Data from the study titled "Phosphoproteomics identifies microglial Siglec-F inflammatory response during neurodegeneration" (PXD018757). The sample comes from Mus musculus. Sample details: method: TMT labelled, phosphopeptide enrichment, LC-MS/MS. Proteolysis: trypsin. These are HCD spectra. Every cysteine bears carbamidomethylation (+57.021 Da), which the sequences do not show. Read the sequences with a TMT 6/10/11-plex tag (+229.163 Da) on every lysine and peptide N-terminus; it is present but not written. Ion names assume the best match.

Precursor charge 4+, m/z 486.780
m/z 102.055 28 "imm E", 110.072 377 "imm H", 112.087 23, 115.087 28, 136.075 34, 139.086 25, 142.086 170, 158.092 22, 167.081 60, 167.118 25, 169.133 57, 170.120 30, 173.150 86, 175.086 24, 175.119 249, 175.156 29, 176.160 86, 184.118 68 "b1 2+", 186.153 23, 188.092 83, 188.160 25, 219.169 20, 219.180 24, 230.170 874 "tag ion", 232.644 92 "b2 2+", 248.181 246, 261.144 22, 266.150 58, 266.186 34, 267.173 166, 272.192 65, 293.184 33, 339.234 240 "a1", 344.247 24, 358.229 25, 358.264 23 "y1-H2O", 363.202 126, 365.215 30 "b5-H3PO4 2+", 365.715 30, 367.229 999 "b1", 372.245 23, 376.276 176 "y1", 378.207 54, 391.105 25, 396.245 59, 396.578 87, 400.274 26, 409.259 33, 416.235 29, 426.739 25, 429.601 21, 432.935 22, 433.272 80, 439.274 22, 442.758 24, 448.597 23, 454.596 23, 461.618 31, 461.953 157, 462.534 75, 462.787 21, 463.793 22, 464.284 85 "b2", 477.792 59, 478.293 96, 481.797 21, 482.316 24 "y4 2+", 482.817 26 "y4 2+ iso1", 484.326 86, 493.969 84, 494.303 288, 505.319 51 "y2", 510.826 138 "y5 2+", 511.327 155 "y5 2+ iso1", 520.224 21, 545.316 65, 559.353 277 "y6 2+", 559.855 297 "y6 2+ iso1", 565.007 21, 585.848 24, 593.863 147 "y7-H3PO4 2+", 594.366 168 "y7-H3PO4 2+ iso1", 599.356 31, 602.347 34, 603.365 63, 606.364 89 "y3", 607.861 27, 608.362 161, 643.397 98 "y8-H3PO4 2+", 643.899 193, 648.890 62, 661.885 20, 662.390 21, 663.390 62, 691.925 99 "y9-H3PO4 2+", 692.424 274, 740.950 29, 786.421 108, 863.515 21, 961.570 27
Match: HPPVS[Phospho]PGKTEK (firm, 99%)
PTMs: phosphorylation on S5
Chemical formula: C76[13C]12H146N18[15N]3O25P
Cleavages seen: 8 of 10
Source protein: Ankyrin-2 (Ank2, Q8C8R3)
Taxon: Mus musculus
Precursor neutral mass: 1943.091 Da
Residues the ladder does not order: P3-S5